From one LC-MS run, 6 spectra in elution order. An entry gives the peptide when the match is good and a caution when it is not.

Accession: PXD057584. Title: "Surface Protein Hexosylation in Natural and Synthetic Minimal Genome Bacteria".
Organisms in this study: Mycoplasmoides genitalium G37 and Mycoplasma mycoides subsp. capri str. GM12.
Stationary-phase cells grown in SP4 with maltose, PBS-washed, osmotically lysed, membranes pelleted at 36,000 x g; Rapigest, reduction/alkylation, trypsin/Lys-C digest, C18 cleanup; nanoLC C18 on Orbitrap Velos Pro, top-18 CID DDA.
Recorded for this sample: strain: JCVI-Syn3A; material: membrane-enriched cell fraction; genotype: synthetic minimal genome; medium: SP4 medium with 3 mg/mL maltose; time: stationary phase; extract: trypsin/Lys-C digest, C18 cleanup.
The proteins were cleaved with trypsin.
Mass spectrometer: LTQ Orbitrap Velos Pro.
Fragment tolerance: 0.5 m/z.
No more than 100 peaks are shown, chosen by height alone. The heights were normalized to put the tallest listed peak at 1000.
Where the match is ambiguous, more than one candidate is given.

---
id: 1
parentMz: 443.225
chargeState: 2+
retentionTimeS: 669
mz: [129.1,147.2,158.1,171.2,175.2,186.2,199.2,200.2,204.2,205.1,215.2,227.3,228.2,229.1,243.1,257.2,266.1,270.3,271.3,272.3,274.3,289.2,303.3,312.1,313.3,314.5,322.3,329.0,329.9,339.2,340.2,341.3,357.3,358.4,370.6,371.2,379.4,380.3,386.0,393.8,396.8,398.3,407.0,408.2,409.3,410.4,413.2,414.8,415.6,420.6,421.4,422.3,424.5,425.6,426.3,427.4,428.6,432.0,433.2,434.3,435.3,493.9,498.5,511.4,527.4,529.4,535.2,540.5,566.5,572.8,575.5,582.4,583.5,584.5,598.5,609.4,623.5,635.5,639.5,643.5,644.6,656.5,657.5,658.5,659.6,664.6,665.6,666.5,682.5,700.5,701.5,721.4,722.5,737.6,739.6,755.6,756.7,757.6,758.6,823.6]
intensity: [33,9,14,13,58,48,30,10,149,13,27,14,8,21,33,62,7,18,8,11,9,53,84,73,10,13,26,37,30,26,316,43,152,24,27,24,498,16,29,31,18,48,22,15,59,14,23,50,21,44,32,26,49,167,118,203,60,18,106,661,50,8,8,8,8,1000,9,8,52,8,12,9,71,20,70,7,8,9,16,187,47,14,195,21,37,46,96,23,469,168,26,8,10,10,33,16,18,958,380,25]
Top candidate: GAGGNPEVGK
Confidence in the match: 0.99
Formula: C36H60N12O14
Intensity explained: 65%
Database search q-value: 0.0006
Neutral mass: 884.435 Da
Residues whose order the peaks leave open: G1-A2, P6-E7, G9-K10
Ion assignments: 204.2 (y2), 303.3 (y3), 529.4 (y5), 643.5 (y6), 700.5 (y7), 757.6 (y8), 379.4 (y8++), 186.2 (b3), 357.3 (b5), 583.5 (b7), 682.5 (b8), 339.2 (b5-H2O), 665.6 (b8-NH3), 215.2 (a4), 426.3 (a6), 434.3 (precursor-H2O++), 358.4 (b5 isotope), 584.5 (b7 isotope), 644.6 (y6 isotope), 666.5 (b8-NH3 isotope), 701.5 (y7 isotope), 758.6 (y8 isotope)

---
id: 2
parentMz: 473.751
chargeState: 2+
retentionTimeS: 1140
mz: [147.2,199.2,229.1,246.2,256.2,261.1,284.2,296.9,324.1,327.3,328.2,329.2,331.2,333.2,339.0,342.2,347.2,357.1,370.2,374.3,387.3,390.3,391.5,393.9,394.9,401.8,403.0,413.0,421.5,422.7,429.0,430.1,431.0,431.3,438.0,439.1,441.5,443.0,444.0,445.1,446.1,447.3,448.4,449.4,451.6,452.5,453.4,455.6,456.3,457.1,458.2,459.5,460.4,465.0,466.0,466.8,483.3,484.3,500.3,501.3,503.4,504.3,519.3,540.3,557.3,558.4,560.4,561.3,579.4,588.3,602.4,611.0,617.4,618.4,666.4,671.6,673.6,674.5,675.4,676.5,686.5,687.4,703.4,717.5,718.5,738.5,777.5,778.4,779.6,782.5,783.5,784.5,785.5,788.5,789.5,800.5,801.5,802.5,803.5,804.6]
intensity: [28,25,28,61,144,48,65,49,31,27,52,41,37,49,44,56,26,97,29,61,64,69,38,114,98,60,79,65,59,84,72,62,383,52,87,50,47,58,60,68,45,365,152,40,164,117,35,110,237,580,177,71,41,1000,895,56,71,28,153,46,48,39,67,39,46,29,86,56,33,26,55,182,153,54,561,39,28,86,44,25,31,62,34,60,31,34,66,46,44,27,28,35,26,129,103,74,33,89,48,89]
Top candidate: ASNNIGGSVK
Confidence in the match: 0.99
Formula: C38H67N13O15
Intensity explained: 28%
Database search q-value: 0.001
Neutral mass: 945.487 Da
Residues whose order the peaks leave open: A1-S2
Ion assignments: 147.2 (y1), 246.2 (y2), 333.2 (y3), 390.3 (y4), 447.3 (y5), 560.4 (y6), 674.5 (y7), 788.5 (y8), 387.3 (b4), 500.3 (b5), 557.3 (b6), 800.5 (b9), 256.2 (b3-NH3), 370.2 (b4-NH3), 483.3 (b5-NH3), 540.3 (b6-NH3), 465.0 (precursor-H2O++), 448.4 (y5 isotope), 484.3 (b5-NH3 isotope), 501.3 (b5 isotope), 675.4 (y7 isotope), 801.5 (b9 isotope)

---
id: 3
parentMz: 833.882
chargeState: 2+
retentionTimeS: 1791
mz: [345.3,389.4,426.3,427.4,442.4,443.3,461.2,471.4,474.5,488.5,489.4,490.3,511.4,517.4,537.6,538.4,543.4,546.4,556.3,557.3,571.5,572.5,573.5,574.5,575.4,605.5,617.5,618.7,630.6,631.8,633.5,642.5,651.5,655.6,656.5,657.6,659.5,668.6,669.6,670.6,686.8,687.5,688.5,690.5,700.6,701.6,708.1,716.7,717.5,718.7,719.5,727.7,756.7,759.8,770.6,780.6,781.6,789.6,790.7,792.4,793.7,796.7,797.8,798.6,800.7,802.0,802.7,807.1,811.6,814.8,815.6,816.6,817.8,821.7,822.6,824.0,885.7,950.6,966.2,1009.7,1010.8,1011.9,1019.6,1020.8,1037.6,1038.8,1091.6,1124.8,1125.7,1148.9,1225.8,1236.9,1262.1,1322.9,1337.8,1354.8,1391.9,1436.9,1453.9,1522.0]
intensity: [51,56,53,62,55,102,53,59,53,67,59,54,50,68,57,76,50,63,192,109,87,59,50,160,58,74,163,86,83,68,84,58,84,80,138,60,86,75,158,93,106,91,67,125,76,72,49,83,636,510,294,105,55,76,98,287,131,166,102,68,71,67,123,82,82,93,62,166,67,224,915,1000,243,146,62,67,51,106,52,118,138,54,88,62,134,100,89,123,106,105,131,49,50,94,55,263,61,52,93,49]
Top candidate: NVVETSSEMNSNVEK
Confidence in the match: 0.99
Formula: C66H111N19O29S
Intensity explained: 23%
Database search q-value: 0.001
Neutral mass: 1665.749 Da
Residues whose order the peaks leave open: N1-V2, S11-V13, E14-K15
Ion assignments: 690.5 (y6), 821.7 (y7), 950.6 (y8), 1037.6 (y9), 1124.8 (y10), 1225.8 (y11), 1354.8 (y12), 1453.9 (y13), 727.7 (y13++), 442.4 (b4), 543.4 (b5), 630.6 (b6), 717.5 (b7), 1091.6 (b10), 1391.9 (b13), 1019.6 (y9-H2O), 1337.8 (y12-NH3), 1436.9 (y13-NH3), 700.6 (b7-NH3), 822.6 (y7 isotope), 1038.8 (y9 isotope), 1125.7 (y10 isotope)

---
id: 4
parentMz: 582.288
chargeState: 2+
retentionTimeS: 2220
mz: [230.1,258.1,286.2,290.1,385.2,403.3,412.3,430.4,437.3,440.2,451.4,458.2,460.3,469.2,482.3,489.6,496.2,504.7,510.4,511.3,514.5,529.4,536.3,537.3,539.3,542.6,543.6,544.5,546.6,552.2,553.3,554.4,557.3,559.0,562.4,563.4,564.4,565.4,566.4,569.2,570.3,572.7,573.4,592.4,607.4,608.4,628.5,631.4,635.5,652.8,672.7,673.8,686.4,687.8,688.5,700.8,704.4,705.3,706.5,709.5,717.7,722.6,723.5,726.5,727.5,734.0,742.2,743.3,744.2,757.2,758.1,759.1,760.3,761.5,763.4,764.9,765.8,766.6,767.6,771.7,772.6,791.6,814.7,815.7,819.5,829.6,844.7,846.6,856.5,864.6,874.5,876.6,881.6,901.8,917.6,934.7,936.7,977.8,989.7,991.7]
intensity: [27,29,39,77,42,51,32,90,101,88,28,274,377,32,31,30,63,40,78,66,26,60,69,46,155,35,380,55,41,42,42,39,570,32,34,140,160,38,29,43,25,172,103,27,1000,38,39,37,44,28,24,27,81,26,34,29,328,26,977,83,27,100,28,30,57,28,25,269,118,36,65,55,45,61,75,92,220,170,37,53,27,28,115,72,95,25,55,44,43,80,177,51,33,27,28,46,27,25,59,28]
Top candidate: GDDGLVFGIDR
Confidence in the match: 0.99
Formula: C50H78N14O18
Intensity explained: 53%
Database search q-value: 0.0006
Neutral mass: 1162.561 Da
Residues whose order the peaks leave open: G1-D3, D10-R11
Ion assignments: 290.1 (y2), 403.3 (y3), 460.3 (y4), 607.4 (y5), 706.5 (y6), 819.5 (y7), 876.6 (y8), 458.2 (b5), 557.3 (b6), 704.4 (b7), 761.5 (b8), 874.5 (b9), 385.2 (y3-H2O), 440.2 (b5-H2O), 539.3 (b6-H2O), 686.4 (b7-H2O), 743.3 (b8-H2O), 856.5 (b9-H2O), 573.4 (precursor-H2O++), 608.4 (y5 isotope), 705.3 (b7 isotope), 744.2 (b8-H2O isotope)

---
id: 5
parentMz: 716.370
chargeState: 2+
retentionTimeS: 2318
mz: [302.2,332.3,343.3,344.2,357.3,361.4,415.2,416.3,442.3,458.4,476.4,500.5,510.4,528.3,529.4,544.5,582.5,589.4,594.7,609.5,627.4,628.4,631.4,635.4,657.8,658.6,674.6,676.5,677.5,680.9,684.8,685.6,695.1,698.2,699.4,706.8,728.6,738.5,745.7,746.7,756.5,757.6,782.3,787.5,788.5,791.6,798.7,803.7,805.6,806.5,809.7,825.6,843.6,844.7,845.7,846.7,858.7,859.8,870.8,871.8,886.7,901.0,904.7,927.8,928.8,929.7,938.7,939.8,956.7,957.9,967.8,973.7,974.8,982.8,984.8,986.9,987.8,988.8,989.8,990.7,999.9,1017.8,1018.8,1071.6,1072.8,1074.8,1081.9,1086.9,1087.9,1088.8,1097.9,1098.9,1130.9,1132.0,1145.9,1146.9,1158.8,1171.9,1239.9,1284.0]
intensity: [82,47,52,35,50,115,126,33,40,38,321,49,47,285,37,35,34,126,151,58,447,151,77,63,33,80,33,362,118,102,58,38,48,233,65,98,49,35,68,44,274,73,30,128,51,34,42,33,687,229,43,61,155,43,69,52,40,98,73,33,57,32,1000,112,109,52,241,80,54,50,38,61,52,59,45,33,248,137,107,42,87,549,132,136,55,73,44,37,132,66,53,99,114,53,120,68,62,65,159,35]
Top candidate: DGEILVESIDSVR
Confidence in the match: 0.99
Formula: C60H102N16O24
Intensity explained: 60%
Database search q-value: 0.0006
Neutral mass: 1430.725 Da
Residues whose order the peaks leave open: D1-E3, V12-R13
Ion assignments: 361.4 (y3), 476.4 (y4), 589.4 (y5), 676.5 (y6), 805.6 (y7), 904.7 (y8), 1017.8 (y9), 1130.9 (y10), 302.2 (b3), 415.2 (b4), 528.3 (b5), 627.4 (b6), 756.5 (b7), 843.6 (b8), 956.7 (b9), 1071.6 (b10), 1158.8 (b11), 343.3 (y3-H2O), 458.4 (y4-H2O), 787.5 (y7-H2O), 886.7 (y8-H2O), 510.4 (b5-H2O), 609.5 (b6-H2O), 738.5 (b7-H2O), 825.6 (b8-H2O), 938.7 (b9-H2O), 416.3 (b4 isotope), 529.4 (b5 isotope), 628.4 (b6 isotope), 677.5 (y6 isotope), 757.6 (b7 isotope), 806.5 (y7 isotope), 844.7 (b8 isotope), 939.8 (b9-H2O isotope), 1018.8 (y9 isotope), 1072.8 (b10 isotope), 1132.0 (y10 isotope)

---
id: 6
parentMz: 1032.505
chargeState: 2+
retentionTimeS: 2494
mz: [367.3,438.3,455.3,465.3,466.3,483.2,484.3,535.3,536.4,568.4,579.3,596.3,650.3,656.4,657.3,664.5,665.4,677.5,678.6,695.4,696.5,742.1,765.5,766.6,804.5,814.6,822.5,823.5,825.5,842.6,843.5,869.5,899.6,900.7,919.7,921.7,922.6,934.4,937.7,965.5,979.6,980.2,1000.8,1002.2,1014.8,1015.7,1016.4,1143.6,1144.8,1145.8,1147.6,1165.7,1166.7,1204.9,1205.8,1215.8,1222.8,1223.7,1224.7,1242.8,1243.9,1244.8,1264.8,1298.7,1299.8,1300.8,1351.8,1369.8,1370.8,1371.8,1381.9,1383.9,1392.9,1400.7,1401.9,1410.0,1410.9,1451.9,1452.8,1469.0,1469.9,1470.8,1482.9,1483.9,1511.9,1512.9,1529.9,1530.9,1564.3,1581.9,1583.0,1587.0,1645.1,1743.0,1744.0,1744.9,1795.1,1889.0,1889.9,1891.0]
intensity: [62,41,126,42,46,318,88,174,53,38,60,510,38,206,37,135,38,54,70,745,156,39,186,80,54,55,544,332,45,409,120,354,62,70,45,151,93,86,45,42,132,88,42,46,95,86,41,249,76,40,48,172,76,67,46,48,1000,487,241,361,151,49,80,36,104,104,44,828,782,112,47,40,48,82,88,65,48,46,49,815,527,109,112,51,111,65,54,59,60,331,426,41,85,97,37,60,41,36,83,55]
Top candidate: (cam)-DPNVIVFGEDVGTEGGVFR
Confidence in the match: 0.45
Could also be: D(cam)PNVIVFGEDVGTEGGVFR - 0.15
The doubt is over which residue is modified.
Neutral mass: 2062.995 Da
Ion assignments (first sequence): 535.3 (y5), 664.5 (y6), 765.5 (y7), 822.5 (y8), 921.7 (y9), 1165.7 (y11), 1222.8 (y12), 1369.8 (y13), 1469.0 (y14), 1581.9 (y15), 1795.1 (y17), 483.2 (b4), 596.3 (b5), 695.4 (b6), 842.6 (b7), 899.6 (b8), 1143.6 (b10), 1242.8 (b11), 1299.8 (b12), 1400.7 (b13), 1529.9 (b14), 1587.0 (b15), 1743.0 (b17), 1889.9 (b18), 804.5 (y8-H2O), 1147.6 (y11-H2O), 1351.8 (y13-H2O), 1451.9 (y14-NH3), 367.3 (b3-NH3), 465.3 (b4-H2O), 466.3 (b4-NH3), 579.3 (b5-NH3), 677.5 (b6-H2O), 678.6 (b6-NH3), 825.5 (b7-NH3), 1383.9 (b13-NH3), 1511.9 (b14-H2O), 455.3 (a4), 568.4 (a5), 814.6 (a7), 484.3 (b4 isotope), 536.4 (y5 isotope), 665.4 (y6 isotope), 696.5 (b6 isotope), 766.6 (y7 isotope), 823.5 (y8 isotope), 843.5 (b7 isotope), 922.6 (y9 isotope), 1144.8 (b10 isotope), 1166.7 (y11 isotope), 1223.7 (y12 isotope), 1243.9 (b11 isotope), 1300.8 (b12 isotope), 1370.8 (y13 isotope), 1401.9 (b13 isotope), 1452.8 (y14-NH3 isotope), 1469.9 (y14 isotope), 1530.9 (b14 isotope), 1744.0 (b17 isotope), 1891.0 (b18 isotope)